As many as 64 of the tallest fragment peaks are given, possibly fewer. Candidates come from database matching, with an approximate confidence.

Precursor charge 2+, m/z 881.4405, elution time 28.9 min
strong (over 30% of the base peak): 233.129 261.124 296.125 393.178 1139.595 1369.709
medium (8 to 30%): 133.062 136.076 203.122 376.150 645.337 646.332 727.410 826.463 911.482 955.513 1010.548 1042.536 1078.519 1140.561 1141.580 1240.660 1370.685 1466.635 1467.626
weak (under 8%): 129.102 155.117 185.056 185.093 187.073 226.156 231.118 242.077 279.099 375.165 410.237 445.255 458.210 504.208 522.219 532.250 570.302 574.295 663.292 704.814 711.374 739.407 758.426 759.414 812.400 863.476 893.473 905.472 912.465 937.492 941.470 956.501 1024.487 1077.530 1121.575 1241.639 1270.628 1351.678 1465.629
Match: VMPSPKVSDTVVEPYN
Est. probability: 99%
Modifications: none
Elemental formula: C78H124N18O26S
Monoisotopic mass: 1760.8655 Da
Error: +0.5 ppm
Cleavages seen: 10 of 15
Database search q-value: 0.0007
Precursor neutral mass: 1760.866 Da
Stretches of unproven order: V1-M2, P3-V7
Peaks accounted for:
- y1, 133.062
- imm Y, 136.076
- int PS, 185.093
- a2, 203.122
- int PK, 226.156
- b2, 231.118
- int PY-CO, 233.129
- int PY, 261.124
- y2-NH3, 279.099
- y2, 296.125
- y3-H2O, 375.165
- y3-NH3, 376.150
- y3, 393.178
- y4-H2O, 504.208
- y4, 522.219
- b7, 739.407
- b8, 826.463
- b9, 941.470
- b10, 1042.536
- b11, 1141.580
- b12, 1240.660
- b13-H2O, 1351.678
- b13, 1369.709

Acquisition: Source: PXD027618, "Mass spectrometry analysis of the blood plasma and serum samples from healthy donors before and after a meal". The biological material was derived from Homo sapiens. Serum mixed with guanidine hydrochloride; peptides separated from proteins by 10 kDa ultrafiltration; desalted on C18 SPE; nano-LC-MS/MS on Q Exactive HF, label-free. Experimental condition: material: blood serum; clinical group: healthy; extract: endogenous peptides (below 10 kDa ultrafiltrate, C18 desalted). Undigested sample; no protease applied. Tandem mass spectra were obtained on Q Exactive HF.